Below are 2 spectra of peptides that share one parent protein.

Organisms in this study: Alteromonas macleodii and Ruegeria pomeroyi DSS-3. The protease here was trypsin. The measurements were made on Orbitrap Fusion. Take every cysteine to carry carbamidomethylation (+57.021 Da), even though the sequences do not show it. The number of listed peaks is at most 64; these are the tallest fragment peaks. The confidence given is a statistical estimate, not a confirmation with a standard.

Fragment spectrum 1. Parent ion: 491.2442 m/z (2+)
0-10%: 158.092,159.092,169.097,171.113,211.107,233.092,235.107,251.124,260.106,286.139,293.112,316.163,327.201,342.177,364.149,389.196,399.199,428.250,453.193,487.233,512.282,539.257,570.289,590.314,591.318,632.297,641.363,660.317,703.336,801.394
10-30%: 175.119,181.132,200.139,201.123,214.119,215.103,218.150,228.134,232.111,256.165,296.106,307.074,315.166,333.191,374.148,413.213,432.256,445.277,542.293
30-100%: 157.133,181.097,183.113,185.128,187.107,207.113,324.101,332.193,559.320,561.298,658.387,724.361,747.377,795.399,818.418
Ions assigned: 200.139 y2-H2O+ | 201.123 y2-NH3+ | 218.150 y2+ | 296.106 a2+ | 315.166 y3-NH3+ | 324.101 b2+ | 327.201 int(VNL) | 332.193 y3+ | 342.177 int(NLN) | 374.148 int(CVN) | 413.213 int(NLNA) | 428.250 y4-NH3+ | 445.277 y4+ | 487.233 int(CVNL) | 542.293 y5-NH3+ | 559.320 y5+ | 641.363 y6-NH3+ | 658.387 y6+ | 801.394 y7-NH3+ | 818.418 y7+
Candidates, best first:
1) YCVNLNAK	very high
Likely interfering peptide: ALAYEVASR [z=2] - 175.119 y1+ | 185.128 b2+ | 256.165 b3+ | 333.191 y3+ | 432.256 y4+ | 561.298 y5+ | 724.361 y6+ | 795.399 y7+

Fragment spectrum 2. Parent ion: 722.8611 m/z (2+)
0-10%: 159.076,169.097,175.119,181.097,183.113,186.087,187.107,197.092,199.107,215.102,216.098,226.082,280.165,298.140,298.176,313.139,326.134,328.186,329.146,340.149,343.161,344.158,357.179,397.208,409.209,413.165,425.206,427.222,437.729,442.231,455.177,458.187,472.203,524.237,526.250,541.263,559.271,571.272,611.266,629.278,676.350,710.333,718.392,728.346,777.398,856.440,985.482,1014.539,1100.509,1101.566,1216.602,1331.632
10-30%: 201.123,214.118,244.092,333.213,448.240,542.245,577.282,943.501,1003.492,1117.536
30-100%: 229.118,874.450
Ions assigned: 169.097 int(SV-H2O) | 181.097 int(PT-H2O) | 187.107 int(SV) | 199.107 int(PT) | 201.123 a2+ | 214.118 int(VN) | 215.102 int(DV) | 216.098 int(NE-CO) | 226.082 int(NE-H2O) | 229.118 b2+ | 244.092 int(NE) | 280.165 int(PTV-H2O) | 298.176 int(PTV) | 328.186 b3+ | 329.146 int(DVN) | 333.213 y3+ | 343.161 int(VNE) | 425.206 b4-NH3+ | 437.729 y8++ | 442.231 b4+ | 448.240 y4+ | 458.187 int(DVNE) | 542.245 int(PTVED) | 559.271 y10++ | 571.272 b5+ | 577.282 y5+ | 629.278 int(PTVEDS) | 676.350 y6+ | 777.398 y7+ | 856.440 y8-H2O+ | 874.450 y8+ | 985.482 y9-H2O+ | 1003.492 y9+ | 1100.509 y10-NH3+ | 1117.536 y10+ | 1216.602 y11+ | 1331.632 y12+
Candidates, best first:
1) IDVNEPTVEDSVK	very high

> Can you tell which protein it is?
ATP-dependent Clp protease, ATP-binding subunit ClpA (clpA, Q5LNN4, Ruegeria pomeroyi).

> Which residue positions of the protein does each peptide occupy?
YCVNLNAK (184-191), IDVNEPTVEDSVK (356-368).

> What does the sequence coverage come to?
3% coverage, from 21 of 775 residues.